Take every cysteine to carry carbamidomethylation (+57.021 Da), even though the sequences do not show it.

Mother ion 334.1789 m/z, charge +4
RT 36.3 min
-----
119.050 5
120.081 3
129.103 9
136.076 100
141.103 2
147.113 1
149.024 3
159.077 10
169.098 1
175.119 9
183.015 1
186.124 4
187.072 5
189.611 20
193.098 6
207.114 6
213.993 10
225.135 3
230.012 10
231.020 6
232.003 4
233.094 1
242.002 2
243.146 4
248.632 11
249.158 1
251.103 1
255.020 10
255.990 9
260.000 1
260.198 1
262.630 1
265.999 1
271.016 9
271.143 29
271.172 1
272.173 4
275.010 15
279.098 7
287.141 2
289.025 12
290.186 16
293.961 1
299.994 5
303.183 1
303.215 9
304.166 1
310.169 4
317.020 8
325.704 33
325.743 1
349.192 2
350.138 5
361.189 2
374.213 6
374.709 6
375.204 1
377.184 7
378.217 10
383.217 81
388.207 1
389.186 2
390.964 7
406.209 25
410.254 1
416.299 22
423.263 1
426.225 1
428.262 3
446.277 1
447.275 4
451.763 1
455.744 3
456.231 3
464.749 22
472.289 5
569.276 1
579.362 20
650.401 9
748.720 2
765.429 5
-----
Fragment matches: [(136.076, "imm Y"), (159.077, "internal-DA-CO"), (169.098, "b2-NH3"), (175.119, "y1"), (186.124, "b2"), (187.072, "internal-DA"), (225.135, "b3-H2O"), (243.146, "b3"), (251.103, "internal-YD-CO"), (279.098, "internal-YD"), (290.186, "y4++"), (303.215, "y2"), (310.169, "y7+++"), (325.704, "y5++"), (350.138, "internal-YDA"), (374.213, "y6-H2O++"), (378.217, "a4"), (383.217, "y6++"), (389.186, "b4-NH3"), (406.209, "b4"), (416.299, "y3"), (426.225, "y10+++"), (455.744, "y7-H2O++"), (456.231, "y7-NH3++"), (464.749, "y7++"), (569.276, "b5"), (579.362, "y4"), (650.401, "y5"), (765.429, "y6")]
Putative peptide: GKGYYDAYLKR (prob. 0.99)
Elemental formula: C62H92N16O17 | Calculated mass: 1332.6826 Da | Precursor mass error: +2.9 ppm | Bonds covered: 10 of 10 | Protein: 5-formyltetrahydrofolate cyclo-ligase (MTHFS, P49914) | Location: 149-159 | Organism: Homo sapiens | Neutral mass: 1332.686 Da | Order taken from the database: none

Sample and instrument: The analysed material came from Homo sapiens. Peptides were generated by digestion with trypsin. Method used for fragmentation: HCD.